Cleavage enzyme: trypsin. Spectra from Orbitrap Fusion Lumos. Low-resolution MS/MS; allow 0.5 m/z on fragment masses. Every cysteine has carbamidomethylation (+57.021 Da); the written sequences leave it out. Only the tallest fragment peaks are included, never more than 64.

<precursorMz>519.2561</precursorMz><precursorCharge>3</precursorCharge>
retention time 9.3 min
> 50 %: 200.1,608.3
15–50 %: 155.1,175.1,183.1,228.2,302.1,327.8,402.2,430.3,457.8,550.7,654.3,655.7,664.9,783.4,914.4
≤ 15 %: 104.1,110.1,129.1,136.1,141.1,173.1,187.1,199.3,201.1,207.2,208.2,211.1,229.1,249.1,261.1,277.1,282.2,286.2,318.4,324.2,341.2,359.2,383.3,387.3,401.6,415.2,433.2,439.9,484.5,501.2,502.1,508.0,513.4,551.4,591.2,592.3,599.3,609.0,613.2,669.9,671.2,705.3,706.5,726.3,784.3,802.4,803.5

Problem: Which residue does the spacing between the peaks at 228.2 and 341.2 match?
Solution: Gap: 113.0 | Match: leucine or isoleucine (L/I) | Residue mass: 113.1

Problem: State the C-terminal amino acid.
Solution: Arginine, written R.

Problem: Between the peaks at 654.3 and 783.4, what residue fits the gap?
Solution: Gap: 129.1 | Match: glutamate (E) | Residue mass: 129.0

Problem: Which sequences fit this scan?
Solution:
#1 NLLDGEMEHSAALR (confidence 99%)

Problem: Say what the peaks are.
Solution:
200.1  a2+
608.3  y11++
654.3  y6+
664.9  y12++
550.7  y10++
783.4  y7+
457.8  y8++
228.2  b2+
914.4  y8+
327.8  y6++
430.3  y4+
175.1  y1+
599.3  b11++ or y11-H2O++
110.1  imm H
341.2  b3+
359.2  y3+
784.3  y7+ isotope
104.1  imm M
324.2  b3-NH3+
387.3  b7++
211.1  b2-NH3+

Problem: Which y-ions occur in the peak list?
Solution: y1, y3, y4, y6, y7, y8, y10, y11 and y12.